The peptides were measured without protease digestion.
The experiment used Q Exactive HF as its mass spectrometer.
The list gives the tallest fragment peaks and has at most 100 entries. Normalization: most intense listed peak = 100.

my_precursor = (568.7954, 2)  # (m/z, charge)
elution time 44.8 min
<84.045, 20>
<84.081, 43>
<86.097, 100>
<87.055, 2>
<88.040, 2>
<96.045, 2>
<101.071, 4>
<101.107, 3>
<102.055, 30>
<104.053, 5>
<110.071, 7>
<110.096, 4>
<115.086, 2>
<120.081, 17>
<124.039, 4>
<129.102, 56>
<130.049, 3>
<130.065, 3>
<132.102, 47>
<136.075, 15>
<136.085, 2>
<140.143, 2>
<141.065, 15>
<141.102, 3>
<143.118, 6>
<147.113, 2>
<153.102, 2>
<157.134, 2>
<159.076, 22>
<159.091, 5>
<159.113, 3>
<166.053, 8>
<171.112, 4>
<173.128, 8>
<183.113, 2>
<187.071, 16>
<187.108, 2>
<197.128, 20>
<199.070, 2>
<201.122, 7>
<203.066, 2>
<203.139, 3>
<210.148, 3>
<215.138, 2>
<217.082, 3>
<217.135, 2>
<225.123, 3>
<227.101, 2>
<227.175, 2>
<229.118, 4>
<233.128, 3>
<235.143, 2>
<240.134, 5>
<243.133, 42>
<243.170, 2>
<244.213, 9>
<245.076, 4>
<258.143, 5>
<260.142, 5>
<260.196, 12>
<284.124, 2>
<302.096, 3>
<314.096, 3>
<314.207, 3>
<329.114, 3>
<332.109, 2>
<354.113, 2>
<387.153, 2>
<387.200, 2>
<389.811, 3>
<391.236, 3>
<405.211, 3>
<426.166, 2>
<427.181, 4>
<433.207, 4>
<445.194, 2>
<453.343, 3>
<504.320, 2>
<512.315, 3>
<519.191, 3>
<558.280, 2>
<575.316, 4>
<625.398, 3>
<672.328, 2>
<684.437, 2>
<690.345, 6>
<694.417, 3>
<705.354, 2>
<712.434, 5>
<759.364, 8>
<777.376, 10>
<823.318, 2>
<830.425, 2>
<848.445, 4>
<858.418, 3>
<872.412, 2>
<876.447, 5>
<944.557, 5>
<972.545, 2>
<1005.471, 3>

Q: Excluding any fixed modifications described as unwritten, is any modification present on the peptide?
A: Nope.

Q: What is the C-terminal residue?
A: Leucine or isoleucine (L/I).

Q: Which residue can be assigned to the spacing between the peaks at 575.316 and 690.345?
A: Difference 115.029, in line with aspartate (D) (residue mass 115.027).

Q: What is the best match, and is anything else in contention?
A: KEFGLDSVEL, 99%

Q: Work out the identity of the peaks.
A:
86.10	immonium L/I
132.10	y1
84.08	immonium K-NH3
243.13	y2-H2O
102.06	immonium E
84.05	immonium E-H2O
120.08	immonium F
777.38	b7
759.36	b7-H2O
690.35	b6
258.14	b2
876.45	b8
240.13	b2-H2O
575.32	b5
433.21	internal FGLD
848.45	a8
405.21	b3
101.11	a1
1005.47	b9
88.04	immonium D
672.33	b6-H2O
387.20	b3-H2O

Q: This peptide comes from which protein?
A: Glutamate carboxypeptidase 2 (FOLH1, Q04609), residues 101 to 110.

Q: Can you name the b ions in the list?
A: b2, b3, b5, b6, b7, b8 and b9.